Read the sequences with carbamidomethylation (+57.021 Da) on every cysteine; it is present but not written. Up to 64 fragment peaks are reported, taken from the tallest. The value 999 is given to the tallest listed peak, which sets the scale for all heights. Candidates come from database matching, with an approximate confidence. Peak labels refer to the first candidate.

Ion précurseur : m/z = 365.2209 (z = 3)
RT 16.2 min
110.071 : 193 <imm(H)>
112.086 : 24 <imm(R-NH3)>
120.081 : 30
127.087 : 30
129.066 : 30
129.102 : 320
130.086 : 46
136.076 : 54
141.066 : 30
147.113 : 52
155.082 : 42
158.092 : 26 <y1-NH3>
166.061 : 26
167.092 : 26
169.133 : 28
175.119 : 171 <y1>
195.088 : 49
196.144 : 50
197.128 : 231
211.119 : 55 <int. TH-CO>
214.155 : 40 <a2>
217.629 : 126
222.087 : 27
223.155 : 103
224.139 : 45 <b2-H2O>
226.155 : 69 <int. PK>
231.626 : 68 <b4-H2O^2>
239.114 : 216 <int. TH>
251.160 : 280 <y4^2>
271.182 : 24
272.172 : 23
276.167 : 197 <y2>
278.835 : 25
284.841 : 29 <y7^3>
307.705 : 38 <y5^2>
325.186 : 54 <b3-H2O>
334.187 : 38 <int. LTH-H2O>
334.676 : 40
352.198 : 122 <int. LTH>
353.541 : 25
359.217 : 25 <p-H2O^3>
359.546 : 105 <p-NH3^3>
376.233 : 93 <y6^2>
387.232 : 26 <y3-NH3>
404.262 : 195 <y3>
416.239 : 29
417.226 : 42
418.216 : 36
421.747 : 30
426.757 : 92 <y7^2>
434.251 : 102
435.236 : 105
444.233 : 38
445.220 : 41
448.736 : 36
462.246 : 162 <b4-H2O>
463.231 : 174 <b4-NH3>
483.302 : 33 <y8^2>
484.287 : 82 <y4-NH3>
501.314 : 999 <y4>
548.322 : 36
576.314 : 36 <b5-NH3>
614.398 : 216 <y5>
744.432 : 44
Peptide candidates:
1. QLTHLPKTR - 0.99
PTMs: none
Chemical formula: C48H84N16O13
Calculated mass: 1092.6404 Da
Intensity explained: 66%
Backbone bonds with an ion: 8 of 8
Observed mass: 1092.641 Da
Order taken from the database: none

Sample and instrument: Sample details: run type: standard. Method used for fragmentation: HCD. The peptides are synthetic standards.